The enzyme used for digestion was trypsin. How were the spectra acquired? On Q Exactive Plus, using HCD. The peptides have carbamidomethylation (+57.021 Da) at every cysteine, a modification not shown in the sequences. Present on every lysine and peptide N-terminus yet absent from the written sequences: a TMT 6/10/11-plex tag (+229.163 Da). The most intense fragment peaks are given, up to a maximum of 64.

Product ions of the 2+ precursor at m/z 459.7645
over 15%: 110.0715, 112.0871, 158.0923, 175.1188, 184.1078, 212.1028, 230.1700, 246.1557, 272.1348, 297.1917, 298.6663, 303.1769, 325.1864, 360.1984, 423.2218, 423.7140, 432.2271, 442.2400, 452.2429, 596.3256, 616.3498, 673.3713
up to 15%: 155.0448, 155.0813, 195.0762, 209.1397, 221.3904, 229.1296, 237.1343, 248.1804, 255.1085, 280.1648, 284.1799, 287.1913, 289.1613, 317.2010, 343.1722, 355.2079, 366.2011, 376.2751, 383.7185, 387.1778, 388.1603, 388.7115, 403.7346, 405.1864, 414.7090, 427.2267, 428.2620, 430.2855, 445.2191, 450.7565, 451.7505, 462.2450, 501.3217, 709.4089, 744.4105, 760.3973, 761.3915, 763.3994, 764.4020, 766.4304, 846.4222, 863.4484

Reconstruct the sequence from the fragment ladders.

A neutral mass of 917.514 Da follows from the precursor at m/z 459.7645 with charge 2+.

Reading the y ions from the C-terminus, with water plus a proton (19.018) as the start:
y1 175.1188: +156.1010 = R
y2 246.1557: +71.0369 = A
y3 303.1769: +57.0212 = G
Interval from the last y ion to the full peptide (MH+): 615.34 = a gap, left open

b series, reading in from the N-terminus, initial value a proton (1.007):
b1 317.2010: +316.1937 = S with the terminal +229.16
b2 430.2855: +113.0845 = L/I
b3 501.3217: +71.0362 = A
b4 616.3498: +115.0281 = D
b5 673.3713: +57.0215 = G
b6 744.4105: +71.0392 = A
Step from the last b ion to MH+ less water: 156.10 = R

Match: SLADGAR, calculated mass 917.513 Da. The mass differences alone cannot distinguish L from I.

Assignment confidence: confident
Matched peaks: imm(R-NH3) = 112.09 | y1-NH3 = 158.09 | y1 = 175.12 | y2-NH3 = 229.13 | whole tag = 230.17 | y2 = 246.16 | y3 = 303.18 | b1 = 317.20 | b2 = 430.29 | parent-H2O++ = 450.76 | b3 = 501.32 | b4 = 616.35 | b5 = 673.37 | b6 = 744.41